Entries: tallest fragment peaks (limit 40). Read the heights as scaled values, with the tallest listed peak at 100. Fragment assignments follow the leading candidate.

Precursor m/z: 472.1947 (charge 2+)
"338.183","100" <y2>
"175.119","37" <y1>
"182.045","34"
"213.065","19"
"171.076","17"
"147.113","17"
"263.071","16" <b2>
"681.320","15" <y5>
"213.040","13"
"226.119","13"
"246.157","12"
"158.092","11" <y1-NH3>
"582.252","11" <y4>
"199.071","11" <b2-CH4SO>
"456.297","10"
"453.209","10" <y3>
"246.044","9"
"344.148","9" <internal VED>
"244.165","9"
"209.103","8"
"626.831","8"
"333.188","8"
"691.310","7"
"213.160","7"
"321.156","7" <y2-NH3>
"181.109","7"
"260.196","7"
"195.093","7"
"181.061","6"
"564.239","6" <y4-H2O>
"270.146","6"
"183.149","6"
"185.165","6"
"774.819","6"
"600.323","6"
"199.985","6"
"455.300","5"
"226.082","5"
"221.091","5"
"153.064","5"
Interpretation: DM[+15.9949]VEDYR (confidence 0.99)
Mods: oxidation on M2
Molecular formula: C38H58N10O16S
Calculated monoisotopic mass: 942.3753 Da
Mass error: -0.5 ppm
Share of listed intensity explained: 46%
Backbone bonds with an ion: 5 of 6
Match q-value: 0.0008
Neutral mass: 942.375 Da
Residues the ladder does not order: D1-M2

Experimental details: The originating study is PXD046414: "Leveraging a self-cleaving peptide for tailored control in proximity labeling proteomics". Biological source: Homo sapiens. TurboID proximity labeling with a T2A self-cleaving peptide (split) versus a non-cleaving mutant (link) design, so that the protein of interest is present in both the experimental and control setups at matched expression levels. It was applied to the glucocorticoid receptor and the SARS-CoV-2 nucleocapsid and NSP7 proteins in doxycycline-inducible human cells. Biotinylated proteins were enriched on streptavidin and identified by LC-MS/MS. Sample conditions: material: cells; extract: streptavidin pull-down of biotinylated proteins. Proteins were cut into peptides with trypsin. The instrument used was Q Exactive HF. The software merged each recognised isotope cluster into one peak at charge 1.